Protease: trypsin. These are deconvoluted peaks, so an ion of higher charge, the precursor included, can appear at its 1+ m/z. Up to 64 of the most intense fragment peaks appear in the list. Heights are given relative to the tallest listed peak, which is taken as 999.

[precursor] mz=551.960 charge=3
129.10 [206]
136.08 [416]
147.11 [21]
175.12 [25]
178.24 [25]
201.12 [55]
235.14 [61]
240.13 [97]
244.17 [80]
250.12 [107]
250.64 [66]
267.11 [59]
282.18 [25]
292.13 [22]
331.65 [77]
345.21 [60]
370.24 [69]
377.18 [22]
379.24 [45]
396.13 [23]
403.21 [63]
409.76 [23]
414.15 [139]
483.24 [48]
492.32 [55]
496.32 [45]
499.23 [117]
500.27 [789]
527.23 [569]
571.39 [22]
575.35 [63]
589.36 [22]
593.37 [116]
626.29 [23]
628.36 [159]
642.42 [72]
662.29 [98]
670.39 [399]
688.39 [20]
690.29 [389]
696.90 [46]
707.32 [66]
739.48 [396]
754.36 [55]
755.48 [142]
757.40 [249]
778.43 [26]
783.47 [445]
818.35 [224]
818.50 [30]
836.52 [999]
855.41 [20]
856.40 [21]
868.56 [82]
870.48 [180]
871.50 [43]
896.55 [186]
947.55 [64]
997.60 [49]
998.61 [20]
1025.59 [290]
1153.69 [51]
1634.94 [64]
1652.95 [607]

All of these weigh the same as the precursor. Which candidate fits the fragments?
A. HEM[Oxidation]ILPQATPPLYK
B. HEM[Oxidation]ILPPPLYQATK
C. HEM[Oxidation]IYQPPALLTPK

Option C.

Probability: 0.99
Marked peaks: y1 = 147.11, y2 = 244.17, y3 = 345.21, y5 = 571.39, y6 = 642.42, y7 = 739.48, y7^2 = 370.24, y8 = 836.52, b2 = 267.11, b3 = 414.15, b4 = 527.23, b5 = 690.29, b6 = 818.35, y1-H2O = 129.10, y8-H2O^2 = 409.76, y9-NH3 = 947.55, b3-H2O = 396.13, b5-CH4SO = 626.29, a4 = 499.23, a5 = 662.29, internal PAL = 282.18, internal PPAL = 379.24, internal PPALL = 492.32, internal PALLT = 496.32, internal PPALLT = 593.37, Imm-Y = 136.08